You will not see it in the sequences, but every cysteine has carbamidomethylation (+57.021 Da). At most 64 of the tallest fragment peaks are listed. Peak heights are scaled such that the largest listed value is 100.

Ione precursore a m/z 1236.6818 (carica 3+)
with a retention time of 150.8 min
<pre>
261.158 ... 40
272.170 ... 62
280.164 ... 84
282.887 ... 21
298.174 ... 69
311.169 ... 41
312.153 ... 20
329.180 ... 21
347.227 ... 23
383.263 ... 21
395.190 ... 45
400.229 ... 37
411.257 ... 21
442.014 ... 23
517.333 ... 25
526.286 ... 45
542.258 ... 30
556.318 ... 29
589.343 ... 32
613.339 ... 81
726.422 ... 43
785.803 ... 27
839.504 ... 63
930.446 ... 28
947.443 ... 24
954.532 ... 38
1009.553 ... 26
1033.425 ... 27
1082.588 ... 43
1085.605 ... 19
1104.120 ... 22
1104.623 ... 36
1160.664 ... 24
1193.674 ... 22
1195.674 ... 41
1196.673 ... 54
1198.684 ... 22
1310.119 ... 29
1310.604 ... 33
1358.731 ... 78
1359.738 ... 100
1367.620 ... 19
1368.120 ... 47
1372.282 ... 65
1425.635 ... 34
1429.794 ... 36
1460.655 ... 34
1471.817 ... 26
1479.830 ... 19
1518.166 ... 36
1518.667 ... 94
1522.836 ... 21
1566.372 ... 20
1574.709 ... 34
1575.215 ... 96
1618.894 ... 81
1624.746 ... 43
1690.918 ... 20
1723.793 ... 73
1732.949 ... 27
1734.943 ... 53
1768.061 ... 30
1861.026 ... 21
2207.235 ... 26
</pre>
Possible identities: {"QISTFSSVDPNVILPLHQLPSLQAIYTLDAVISK": "probable"}
Modifications: none
Molecular formula: C170H275N41O51
Calculated monoisotopic mass: 3707.0186 Da
Precursor mass error: +1.3 ppm
Matched intensity: 29%
Bonds covered: 12 of 33
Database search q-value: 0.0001
Source protein: Ubiquitin protein ligase E3 component n-recognin 4 (UBR4, A0A671TLH6)
Location: 1069-1102
Neutral mass: 3707.024 Da
Residues the ladder does not order: Q1-S3, T4-F5, S7-V8, P10-I13, P15-L19, P20-Q23, A24-I25, Y26-D29, A30-V31, I32-K34
Peak assignments:
347.227  y3
517.333  y5
1009.553  y9
1193.674  y11
1618.894  y15
2207.235  y20
1104.120  y20^2
1160.664  y21^2
1372.282  y25^2
1429.794  y26^2
1522.836  y28^2
1566.372  y29^2
329.180  b3
1104.623  y10-H2O
311.169  b3-H2O
312.153  b3-NH3
947.443  b9-H2O
280.164  int. LPS-H2O
298.174  int. LPS
411.257  int. LPSL
589.343  int. PLHQL

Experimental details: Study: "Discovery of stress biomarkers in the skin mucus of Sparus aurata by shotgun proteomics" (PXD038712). The sample was obtained from Sparus aurata. Conditions of this sample: material: skin mucus; treatment: hypoxia. Peptides were produced with trypsin as the protease. Instrument of acquisition: Q Exactive.